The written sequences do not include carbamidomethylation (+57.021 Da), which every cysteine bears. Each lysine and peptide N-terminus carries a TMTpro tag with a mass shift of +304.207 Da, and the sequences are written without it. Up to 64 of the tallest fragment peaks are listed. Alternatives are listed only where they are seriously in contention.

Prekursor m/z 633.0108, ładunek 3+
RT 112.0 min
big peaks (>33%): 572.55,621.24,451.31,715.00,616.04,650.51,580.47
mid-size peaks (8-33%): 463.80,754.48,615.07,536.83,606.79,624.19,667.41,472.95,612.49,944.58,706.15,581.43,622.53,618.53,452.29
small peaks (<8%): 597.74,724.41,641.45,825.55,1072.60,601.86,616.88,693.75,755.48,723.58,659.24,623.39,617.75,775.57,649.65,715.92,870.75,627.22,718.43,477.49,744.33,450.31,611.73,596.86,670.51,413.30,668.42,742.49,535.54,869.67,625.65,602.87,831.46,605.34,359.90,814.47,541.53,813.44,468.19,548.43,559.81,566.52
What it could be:
  EFYSLQASSEK, probability 0.99
PTMs: only the fixed ones | Elemental formula: C73[13C]14H135N15[15N]4O27 | Theoretical neutral mass: 1896.0126 Da | Error: -1.1 ppm | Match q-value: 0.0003 | Source protein: Progesterone-induced-blocking factor 1 (PIBF1, Q8WXW3) | Precursor neutral mass: 1896.011 Da | Residues the ladder does not order: E1-S4
Annotated peaks: 451.31 -> y1 +K, 580.47 -> y2 +E, 667.41 -> y3 +S, 754.48 -> y4 +S, 825.55 -> y5 +A, 413.30 -> y5^2+, 477.49 -> y6^2+ +Q, 831.46 -> b4, 944.58 -> b5 +L, 472.95 -> b5^2+, 1072.60 -> b6 +Q, 536.83 -> b6^2+, 572.55 -> b7^2+ +A, 616.04 -> b8^2+ +S, 813.44 -> b4-18, 463.80 -> b5-18^2+, 606.79 -> b8-18^2+, 715.00 -> b10-18^2+, 452.29 -> y1 isotope, 668.42 -> y3 isotope, 755.48 -> y4 isotope

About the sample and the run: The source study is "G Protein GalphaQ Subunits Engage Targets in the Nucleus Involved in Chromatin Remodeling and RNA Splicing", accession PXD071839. The sample material stems from Homo sapiens. Proximity labeling screen to identify signaling partners of the G protein alpha subunit Galphaq in HEK293A cells using TurboID fused to wild-type or constitutively active (Q209L) Galphaq, with a plasma membrane-targeted TurboID-CaaX as a non-specific control, each in triplicate. Biotinylated proteins were captured by streptavidin and quantified by TMT10plex multiplexed LC-MS/MS. The sample: strain: HEK293A; material: cells; extract: streptavidin pulldown of biotinylated proteins; multiplexed conditions: Galphaq(Q209L)-TurboID, Galphaq(wild type)-TurboID, TurboID-CaaX control. Peptides were produced with trypsin as the protease. MS/MS on Orbitrap Fusion, fragmentation by CID. Fragment m/z values are accurate only to about 0.5.